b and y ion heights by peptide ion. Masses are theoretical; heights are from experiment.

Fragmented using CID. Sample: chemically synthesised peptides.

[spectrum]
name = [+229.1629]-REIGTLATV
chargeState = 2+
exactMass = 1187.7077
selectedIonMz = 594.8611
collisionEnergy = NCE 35
mz,Relative intensity,assignment
219.13,5,y(2)+
343.21,2,b(4)++
386.27,5,b(1)+
393.74,6,b(5)++
450.28,23,b(6)++
485.80,52,b(7)++
504.30,2,y(5)+
515.31,11,b(2)+
536.32,100,b(8)++
561.32,2,y(6)+
628.40,3,b(3)+
674.41,7,y(7)+
685.42,1,b(4)+
786.47,3,b(5)+
899.55,8,b(6)+
970.59,16,b(7)+
1071.64,2,b(8)+

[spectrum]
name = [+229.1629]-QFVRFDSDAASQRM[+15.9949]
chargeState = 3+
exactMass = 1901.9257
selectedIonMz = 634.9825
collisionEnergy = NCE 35
mz,Relative intensity,assignment
304.64,1,y(5)++
358.23,5,b(1)+
380.74,13,b(4)++
450.21,2,y(3)+
454.27,1,b(5)++
505.30,7,b(2)+
511.78,93,b(6)++
537.24,8,y(4)+
555.30,6,b(7)++
572.24,5,y(10)++
604.37,31,b(3)+
608.28,61,y(5)+
612.81,100,b(8)++
648.33,12,b(9)++
650.29,1,y(11)++
679.32,38,y(6)+
683.85,15,b(10)++
699.83,3,y(12)++
727.37,10,b(11)++
773.36,9,y(13)++
791.40,17,b(12)++
794.35,5,y(7)+
869.45,7,b(13)++
881.38,24,y(8)+
996.41,3,y(9)+
1022.56,1,b(6)+
1143.47,1,y(10)+

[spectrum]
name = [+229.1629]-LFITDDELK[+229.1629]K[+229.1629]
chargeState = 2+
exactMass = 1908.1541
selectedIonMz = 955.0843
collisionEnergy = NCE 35
mz,Relative intensity,assignment
343.25,24,b(1)+
376.28,36,y(1)+
490.32,46,b(2)+
545.85,45,y(5)++
603.41,45,b(3)+
653.88,8,y(7)++
704.45,16,b(4)+
710.43,4,y(8)++
733.53,21,y(2)+
767.45,32,b(9)++
783.96,33,y(9)++
819.48,100,b(5)+
846.62,36,y(3)+
934.51,96,b(6)+
975.66,84,y(4)+
1063.55,27,b(7)+
1090.69,92,y(5)+
1176.64,14,b(8)+
1205.71,26,y(6)+
1306.76,65,y(7)+
1419.85,32,y(8)+
1533.89,21,b(9)+
1566.91,46,y(9)+

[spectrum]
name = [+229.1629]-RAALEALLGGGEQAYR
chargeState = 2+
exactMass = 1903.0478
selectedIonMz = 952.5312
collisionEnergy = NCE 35
mz,Relative intensity,assignment
338.18,2,y(2)+
386.27,20,b(1)+
409.22,4,y(3)+
457.31,5,b(2)+
475.74,1,y(9)++
528.35,11,b(3)+
532.28,2,y(10)++
534.34,10,b(8)++
537.28,47,y(4)+
562.85,3,b(9)++
567.80,1,y(11)++
591.36,4,b(10)++
619.87,6,b(11)++
641.43,16,b(4)+
666.32,4,y(5)+
684.40,23,b(12)++
688.86,3,y(13)++
723.34,8,y(6)+
724.38,3,y(14)++
748.43,64,b(13)++
770.47,79,b(5)+
780.36,17,y(7)+
783.94,39,b(14)++
837.38,40,y(8)+
841.51,19,b(6)+
865.48,39,b(15)++
954.59,10,b(7)+
1063.55,21,y(10)+
1067.68,28,b(8)+
1124.70,14,b(9)+
1134.59,100,y(11)+
1181.72,9,b(10)+
1238.74,11,b(11)+
1263.63,19,y(12)+
1367.78,45,b(12)+
1376.72,14,y(13)+
1447.75,23,y(14)+
1495.84,8,b(13)+
1518.79,49,y(15)+
1566.88,8,b(14)+
1729.94,29,b(15)+

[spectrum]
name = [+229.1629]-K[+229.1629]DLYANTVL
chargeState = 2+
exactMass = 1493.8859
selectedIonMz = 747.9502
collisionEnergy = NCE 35
mz,Relative intensity,assignment
489.80,8,b(4)++
525.32,11,b(5)++
582.34,34,b(6)++
587.43,2,b(1)+
632.87,100,b(7)++
682.40,98,b(8)++
702.46,12,b(2)+
815.54,2,b(3)+
978.60,5,b(4)+
1049.64,6,b(5)+
1163.68,3,b(6)+
1264.73,1,b(7)+

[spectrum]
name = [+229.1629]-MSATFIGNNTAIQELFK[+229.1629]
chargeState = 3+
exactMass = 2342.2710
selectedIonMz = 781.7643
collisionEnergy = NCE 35
mz,Relative intensity,assignment
376.28,18,y(1)+
447.27,1,y(5)++
503.81,2,y(6)++
519.28,2,b(3)+
523.34,23,y(2)+
539.33,1,y(7)++
620.33,4,b(4)+
636.43,6,y(3)+
703.90,2,y(10)++
732.41,4,y(11)++
765.47,100,y(4)+
767.40,5,b(5)+
862.48,4,y(13)++
880.48,7,b(6)+
893.53,8,y(5)+
937.50,1,b(7)+
1006.61,2,y(6)+
1051.54,3,b(8)+
1077.65,2,y(7)+
1165.59,1,b(9)+
1337.67,3,b(11)+
1406.78,1,y(10)+
1450.76,3,b(12)+

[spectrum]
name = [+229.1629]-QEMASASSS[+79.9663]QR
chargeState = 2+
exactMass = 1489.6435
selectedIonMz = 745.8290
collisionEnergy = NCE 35
mz,Relative intensity,assignment
303.18,71,y(2)+
322.62,3,y(5)++
358.23,24,b(1)+
401.66,3,y(7)++
437.18,4,y(8)++
470.18,9,y(3)+
487.27,70,b(2)+
502.70,11,y(9)++
557.21,51,y(4)+
567.22,10,y(10)++
618.31,56,b(3)+
644.24,23,y(5)+
689.35,77,b(4)+
715.28,100,y(6)+
776.38,25,b(5)+
802.31,25,y(7)+
847.42,28,b(6)+
873.35,12,y(8)+
934.45,39,b(7)+
1004.39,29,y(9)+
1021.48,13,b(8)+
1133.43,11,y(10)+
1188.48,4,b(9)+
1316.54,10,b(10)+

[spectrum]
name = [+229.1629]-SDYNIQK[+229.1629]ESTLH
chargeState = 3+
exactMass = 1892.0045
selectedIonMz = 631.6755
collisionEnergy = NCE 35
mz,Relative intensity,assignment
269.16,4,y(2)+
370.21,2,y(3)+
432.23,11,b(2)+
457.24,4,y(4)+
472.27,2,y(6)++
536.30,3,y(7)++
586.28,13,y(5)+
592.85,4,y(8)++
595.29,3,b(3)+
649.87,1,y(9)++
654.37,19,b(7)++
709.34,18,b(4)+
718.89,30,b(8)++
731.40,12,y(10)++
762.41,21,b(9)++
812.93,72,b(10)++
822.42,5,b(5)+
869.47,100,b(11)++
943.54,3,y(6)+
950.48,3,b(6)+